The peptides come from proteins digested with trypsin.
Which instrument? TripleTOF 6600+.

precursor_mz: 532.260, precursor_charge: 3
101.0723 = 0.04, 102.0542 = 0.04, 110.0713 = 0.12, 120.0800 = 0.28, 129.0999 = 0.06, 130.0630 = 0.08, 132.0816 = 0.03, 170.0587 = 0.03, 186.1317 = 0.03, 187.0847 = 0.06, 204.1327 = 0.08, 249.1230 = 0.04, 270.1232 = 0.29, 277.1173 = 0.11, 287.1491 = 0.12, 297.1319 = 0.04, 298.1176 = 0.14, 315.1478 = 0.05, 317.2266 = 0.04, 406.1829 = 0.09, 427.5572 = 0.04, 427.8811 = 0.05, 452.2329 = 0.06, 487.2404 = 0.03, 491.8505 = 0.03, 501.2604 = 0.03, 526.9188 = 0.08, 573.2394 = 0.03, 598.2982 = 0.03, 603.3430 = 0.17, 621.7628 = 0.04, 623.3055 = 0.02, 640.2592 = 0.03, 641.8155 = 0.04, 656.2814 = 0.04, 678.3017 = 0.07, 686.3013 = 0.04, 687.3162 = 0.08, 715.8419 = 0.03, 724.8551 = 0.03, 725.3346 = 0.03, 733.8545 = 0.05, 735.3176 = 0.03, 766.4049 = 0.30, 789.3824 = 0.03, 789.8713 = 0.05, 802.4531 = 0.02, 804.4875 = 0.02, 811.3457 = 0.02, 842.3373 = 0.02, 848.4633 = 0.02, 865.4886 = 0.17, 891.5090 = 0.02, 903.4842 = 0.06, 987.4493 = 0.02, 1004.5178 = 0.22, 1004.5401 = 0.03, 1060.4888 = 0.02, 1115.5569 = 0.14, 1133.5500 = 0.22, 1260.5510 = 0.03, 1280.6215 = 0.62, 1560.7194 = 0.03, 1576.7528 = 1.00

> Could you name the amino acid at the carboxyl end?
K (lysine).

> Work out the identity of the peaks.
  204.1327 y2
  603.3430 y6
  766.4049 y7
  452.2329 y8++
  1004.5178 y9
  1133.5500 y10
  1280.6215 y11
  733.8545 y12++
  315.1478 b2
  129.0999 y1-H2O
  1115.5569 y10-H2O
  724.8551 y12-H2O++
  725.3346 y12-NH3++
  297.1319 b2-H2O
  298.1176 b2-NH3
  573.2394 b4-H2O
  811.3457 b6-H2O
  406.1829 b6-H2O++
  1260.5510 b10-H2O
  687.3162 b11-H2O++
  101.0723 a1
  287.1491 a2
  249.1230 FE-CO internal
  277.1173 FE internal
  102.0542 Imm-E
  110.0713 Imm-H
  120.0800 Imm-F

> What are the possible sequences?
QWFETHYGQTLGK, secure, 99%

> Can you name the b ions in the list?
b2.

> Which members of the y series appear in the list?
y2, y6, y7, y8, y9, y10, y11 and y12.